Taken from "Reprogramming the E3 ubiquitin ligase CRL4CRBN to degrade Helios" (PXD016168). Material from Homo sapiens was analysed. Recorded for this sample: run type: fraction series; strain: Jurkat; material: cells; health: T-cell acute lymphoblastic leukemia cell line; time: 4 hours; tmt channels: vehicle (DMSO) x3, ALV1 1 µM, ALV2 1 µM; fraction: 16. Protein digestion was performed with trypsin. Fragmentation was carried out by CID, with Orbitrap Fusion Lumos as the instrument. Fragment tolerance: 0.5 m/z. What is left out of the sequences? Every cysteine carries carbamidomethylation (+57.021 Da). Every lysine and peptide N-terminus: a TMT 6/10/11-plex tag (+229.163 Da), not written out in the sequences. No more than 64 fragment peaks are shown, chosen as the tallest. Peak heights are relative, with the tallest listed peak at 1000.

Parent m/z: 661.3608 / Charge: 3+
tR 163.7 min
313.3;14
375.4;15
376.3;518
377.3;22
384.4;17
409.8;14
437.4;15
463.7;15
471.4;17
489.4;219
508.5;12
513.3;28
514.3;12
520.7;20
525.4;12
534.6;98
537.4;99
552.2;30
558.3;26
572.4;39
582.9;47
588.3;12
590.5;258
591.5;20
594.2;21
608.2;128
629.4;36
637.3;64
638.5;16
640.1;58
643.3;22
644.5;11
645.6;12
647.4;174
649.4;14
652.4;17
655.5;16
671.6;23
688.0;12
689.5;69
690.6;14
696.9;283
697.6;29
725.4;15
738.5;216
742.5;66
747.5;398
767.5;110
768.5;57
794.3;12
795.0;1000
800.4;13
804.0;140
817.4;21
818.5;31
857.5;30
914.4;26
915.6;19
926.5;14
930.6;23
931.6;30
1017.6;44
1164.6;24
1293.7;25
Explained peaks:
376.3,y1 +K
489.4,y2 +L
590.5,y3 +T
689.5,y4 +V
818.5,y5 +E
558.3,b4
629.4,b5 +A
742.5,b6 +L
857.5,b7 +D
1017.6,b8 +C
1164.6,b9 +F
582.9,b9++
1293.7,b10 +E
647.4,b10++
696.9,b11++ +V
747.5,b12++ +T
804.0,b13++ +L
572.4,y3-H2O
671.6,y4-H2O
738.5,b12-H2O++
795.0,b13-H2O++
377.3,y1 iso1
591.5,y3 iso1
690.6,y4 iso1
Shortlist: {"AEGAALDCFEVTLK": "99%"}
Mods: only the fixed ones
Elemental formula: C82[13C]8H146N18[15N]2O27S
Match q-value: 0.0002
From protein: Spindlin interactor and repressor of chromatin-binding protein (SPINDOC, Q9BUA3)
Residues: 5-18
Organism: Homo sapiens
Neutral mass: 1981.061 Da